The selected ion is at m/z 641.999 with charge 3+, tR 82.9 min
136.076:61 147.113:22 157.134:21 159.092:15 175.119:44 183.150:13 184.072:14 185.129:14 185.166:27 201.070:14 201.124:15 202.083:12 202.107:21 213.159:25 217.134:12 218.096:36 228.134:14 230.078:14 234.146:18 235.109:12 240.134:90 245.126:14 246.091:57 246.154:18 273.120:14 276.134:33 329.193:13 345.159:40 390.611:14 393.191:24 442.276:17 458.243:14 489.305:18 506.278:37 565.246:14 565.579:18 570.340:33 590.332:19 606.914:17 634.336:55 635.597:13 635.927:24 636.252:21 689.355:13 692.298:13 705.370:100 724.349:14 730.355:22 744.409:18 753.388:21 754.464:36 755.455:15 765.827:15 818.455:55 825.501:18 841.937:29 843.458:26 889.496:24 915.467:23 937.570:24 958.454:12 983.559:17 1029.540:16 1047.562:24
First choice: AC[Propionamide]VLGSGAFGTALAQLM[Oxidation]AR
Match confidence: likely
Fragment ions: 175.119 -> y1; 184.072 -> int(GSG-H2O); 202.083 -> int(GSG); 218.096 -> a2; 245.126 -> y4-NH3^2; 246.091 -> b2; 246.154 -> y2; 273.120 -> int(GSGA); 276.134 -> int(GAF); 329.193 -> y3-CH4SO; 345.159 -> b3; 393.191 -> y3; 442.276 -> y4-CH4SO; 458.243 -> b4; 506.278 -> y4; 570.340 -> y5-CH4SO; 634.336 -> y5; 705.370 -> y6; 730.355 -> b8; 818.455 -> y7; 889.496 -> y8; 983.559 -> y10-CH4SO; 1047.562 -> y10

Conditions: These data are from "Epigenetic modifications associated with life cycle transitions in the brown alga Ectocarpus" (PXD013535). The sample was obtained from Ectocarpus siliculosus. The sample: strain: Ec32; material: histones from isolated nuclei; extract: acid-extracted histones, SDS-PAGE gel band, protease digest. Enzymatic digestion was performed using trypsin. Mass spectrometer Q Exactive HF-X, fragmentation HCD.